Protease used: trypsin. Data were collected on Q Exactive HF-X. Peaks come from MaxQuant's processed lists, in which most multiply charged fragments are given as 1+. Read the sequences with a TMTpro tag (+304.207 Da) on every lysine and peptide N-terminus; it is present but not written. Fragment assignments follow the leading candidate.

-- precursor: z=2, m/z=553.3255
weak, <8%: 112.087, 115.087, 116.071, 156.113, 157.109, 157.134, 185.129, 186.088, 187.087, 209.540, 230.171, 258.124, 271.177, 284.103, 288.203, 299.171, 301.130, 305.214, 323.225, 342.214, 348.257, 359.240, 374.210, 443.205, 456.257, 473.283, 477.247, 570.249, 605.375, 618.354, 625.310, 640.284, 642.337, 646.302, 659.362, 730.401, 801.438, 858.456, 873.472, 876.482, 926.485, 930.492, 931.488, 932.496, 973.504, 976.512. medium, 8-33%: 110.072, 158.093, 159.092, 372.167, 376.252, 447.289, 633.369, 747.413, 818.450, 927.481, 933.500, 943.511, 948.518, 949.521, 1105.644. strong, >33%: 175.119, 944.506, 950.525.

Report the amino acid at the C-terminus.
R, arginine.

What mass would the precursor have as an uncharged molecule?
Neutral mass = 2 × (m/z − 1.00728) = 1104.636 Da.

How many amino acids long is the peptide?
It contains 7 residues.

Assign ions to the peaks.
immonium R-NH3 112.087 | y1-H2O 157.109 | y1-NH3 158.093 | immonium W 159.092 | y1 175.119 | y2-NH3 271.177 | y2 288.203 | internal-NAL 299.171 | whole tag 305.214 | y3-NH3 342.214 | a1 348.257 | y3 359.240 | internal-AWN 372.167 | b1 376.252 | internal-AWNA 443.205 | b2 447.289 | y4-NH3 456.257 | y4 473.283 | a3 605.375 | b3 633.369 | y5-NH3 642.337 | y5 659.362 | y6 730.401 | b4 747.413 | b5 818.450 | precursor 1105.644

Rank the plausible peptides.
1. AAWNALR 99%

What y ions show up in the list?
y1, y2, y3, y4, y5 and y6.

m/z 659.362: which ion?
The ion observed at m/z 659.362 is y5. It represents the last 5 residues (WNALR), charge 1+.

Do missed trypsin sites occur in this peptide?
No missed cleavages.

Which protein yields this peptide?
Optic atrophy 3 protein (OPA3, Q9H6K4), residues 117 to 123.